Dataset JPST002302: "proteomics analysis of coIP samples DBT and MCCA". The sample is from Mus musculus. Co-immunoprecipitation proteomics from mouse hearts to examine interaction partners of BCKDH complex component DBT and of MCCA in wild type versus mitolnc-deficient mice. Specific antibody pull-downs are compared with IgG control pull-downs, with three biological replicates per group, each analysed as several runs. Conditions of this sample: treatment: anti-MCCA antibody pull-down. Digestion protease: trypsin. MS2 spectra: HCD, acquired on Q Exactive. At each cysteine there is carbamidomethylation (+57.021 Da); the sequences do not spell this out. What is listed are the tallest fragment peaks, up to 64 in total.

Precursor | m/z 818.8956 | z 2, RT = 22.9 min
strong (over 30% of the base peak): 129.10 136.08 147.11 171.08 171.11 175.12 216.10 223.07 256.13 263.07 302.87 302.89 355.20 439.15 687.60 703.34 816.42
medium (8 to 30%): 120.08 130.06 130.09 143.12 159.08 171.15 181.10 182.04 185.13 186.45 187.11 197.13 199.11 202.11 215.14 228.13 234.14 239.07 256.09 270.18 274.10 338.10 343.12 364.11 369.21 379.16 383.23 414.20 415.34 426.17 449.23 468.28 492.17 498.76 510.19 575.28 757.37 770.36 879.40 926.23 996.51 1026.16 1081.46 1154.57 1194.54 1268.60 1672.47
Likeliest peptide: IPSAVGYQPTLATDM(ox)G, 90%
Cleavages seen: 7 of 15
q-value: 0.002
Source protein: ATP synthase F(1) complex catalytic subunit beta, mitochondrial (Atp5f1b, P56480)
Location: 325-340
Organism: Mus musculus
Neutral mass: 1635.777 Da
Cleavage: one end was not made by the enzyme
What each peak is: 223.07 y2, 338.10 y3, 439.15 y4, 510.19 y5, 369.21 b4, 468.28 b5, 816.42 b8, 159.08 y2-CH4SO, 274.10 y3-CH4SO, 492.17 y5-H2O, 757.37 y8-CH4SO, 996.51 b10-H2O, 270.18 a3, 228.13 int. AVG, 256.13 int. PSA, 355.20 int. PSAV, 364.11 int. TDM(ox), 383.23 int. PTLA, 575.28 int. PSAVGY, 136.08 immonium Y